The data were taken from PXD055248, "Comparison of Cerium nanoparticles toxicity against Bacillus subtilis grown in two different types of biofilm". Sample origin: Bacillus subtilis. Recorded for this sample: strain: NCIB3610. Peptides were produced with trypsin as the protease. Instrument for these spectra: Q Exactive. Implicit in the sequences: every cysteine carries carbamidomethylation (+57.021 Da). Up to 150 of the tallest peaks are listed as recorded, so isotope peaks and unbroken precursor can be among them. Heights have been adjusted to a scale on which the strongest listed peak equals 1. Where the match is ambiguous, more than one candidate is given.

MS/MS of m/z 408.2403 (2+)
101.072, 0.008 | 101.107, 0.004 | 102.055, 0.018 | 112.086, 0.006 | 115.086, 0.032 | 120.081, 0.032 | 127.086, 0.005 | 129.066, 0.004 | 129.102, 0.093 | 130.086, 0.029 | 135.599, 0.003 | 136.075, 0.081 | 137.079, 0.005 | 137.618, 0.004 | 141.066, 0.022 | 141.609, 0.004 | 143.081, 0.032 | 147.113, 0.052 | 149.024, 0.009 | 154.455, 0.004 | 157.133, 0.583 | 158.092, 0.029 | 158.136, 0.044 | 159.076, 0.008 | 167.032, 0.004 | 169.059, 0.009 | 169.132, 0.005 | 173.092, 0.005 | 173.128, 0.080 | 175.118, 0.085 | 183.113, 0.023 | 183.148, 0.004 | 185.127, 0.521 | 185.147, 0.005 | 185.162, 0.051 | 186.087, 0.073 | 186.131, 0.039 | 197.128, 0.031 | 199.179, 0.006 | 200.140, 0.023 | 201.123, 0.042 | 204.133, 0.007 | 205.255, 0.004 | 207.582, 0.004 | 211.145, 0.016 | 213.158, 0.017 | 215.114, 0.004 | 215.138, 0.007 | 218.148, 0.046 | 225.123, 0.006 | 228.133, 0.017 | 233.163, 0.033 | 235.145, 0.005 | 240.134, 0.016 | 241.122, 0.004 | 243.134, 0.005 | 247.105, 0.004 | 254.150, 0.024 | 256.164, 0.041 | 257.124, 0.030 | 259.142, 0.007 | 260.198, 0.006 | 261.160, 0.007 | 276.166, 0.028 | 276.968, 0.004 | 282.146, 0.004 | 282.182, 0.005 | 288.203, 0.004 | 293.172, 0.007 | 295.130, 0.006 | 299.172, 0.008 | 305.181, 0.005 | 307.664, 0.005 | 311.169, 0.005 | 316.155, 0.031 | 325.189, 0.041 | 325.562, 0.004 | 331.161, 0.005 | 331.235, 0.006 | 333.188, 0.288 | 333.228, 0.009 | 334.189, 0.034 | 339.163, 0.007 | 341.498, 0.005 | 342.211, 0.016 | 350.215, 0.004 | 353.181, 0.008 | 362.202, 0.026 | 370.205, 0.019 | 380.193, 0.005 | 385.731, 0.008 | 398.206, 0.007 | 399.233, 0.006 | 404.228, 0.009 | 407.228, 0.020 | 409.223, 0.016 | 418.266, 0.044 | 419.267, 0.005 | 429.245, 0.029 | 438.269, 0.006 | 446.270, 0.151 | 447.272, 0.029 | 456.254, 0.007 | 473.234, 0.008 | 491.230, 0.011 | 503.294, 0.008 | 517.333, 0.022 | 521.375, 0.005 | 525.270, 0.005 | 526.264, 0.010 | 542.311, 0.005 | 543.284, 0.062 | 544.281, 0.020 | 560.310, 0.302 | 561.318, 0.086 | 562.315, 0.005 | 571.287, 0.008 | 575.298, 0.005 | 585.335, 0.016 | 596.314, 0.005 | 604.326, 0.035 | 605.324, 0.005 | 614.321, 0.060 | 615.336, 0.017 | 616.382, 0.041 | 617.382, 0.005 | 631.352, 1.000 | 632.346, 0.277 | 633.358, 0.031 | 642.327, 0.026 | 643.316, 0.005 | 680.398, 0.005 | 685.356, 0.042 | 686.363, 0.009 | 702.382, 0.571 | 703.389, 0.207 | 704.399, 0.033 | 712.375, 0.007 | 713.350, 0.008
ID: LAANLGTR - almost certain, 99%
Molecular formula: C34H62N12O11
Precursor mass error: -0.1 ppm
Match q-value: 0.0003
Protein: N-acetylmuramoyl-L-alanine amidase LytC (lytC, Q02114)
Protein positions: 431-438
Protein's organism: Bacillus subtilis
Observed mass: 814.466 Da
Stretches of unproven order: none
Peak annotations: 112.09 immonium R-NH3; 115.09 AA-CO internal; 141.07 GT-H2O internal; 143.08 AA internal; 157.13 a2; 158.09 y1-NH3; 158.14 a2 M+1; 159.08 GT internal; 175.12 y1; 185.13 b2; 186.09 AN internal; 200.14 NL-CO internal; 228.13 NL internal; 256.16 b3; 257.12 AAN internal; 259.14 y2-NH3; 276.17 y2; 299.17 ANL internal; 307.66 y6-NH3 2+; 316.16 y3-NH3; 333.19 y3; 334.19 y3 M+1; 342.21 a4; 353.18 b4-NH3; 370.21 b4; 399.23 precursor-H2O 2+; 429.25 y4-NH3; 446.27 y4; 447.27 y4 M+1; 542.31 y5-H2O; 543.28 y5-NH3; 560.31 y5; 561.32 y5 M+1; 614.32 y6-NH3; 631.35 y6; 685.36 y7-NH3; 686.36 y7-NH3 M+1; 702.38 y7; 703.39 y7 M+1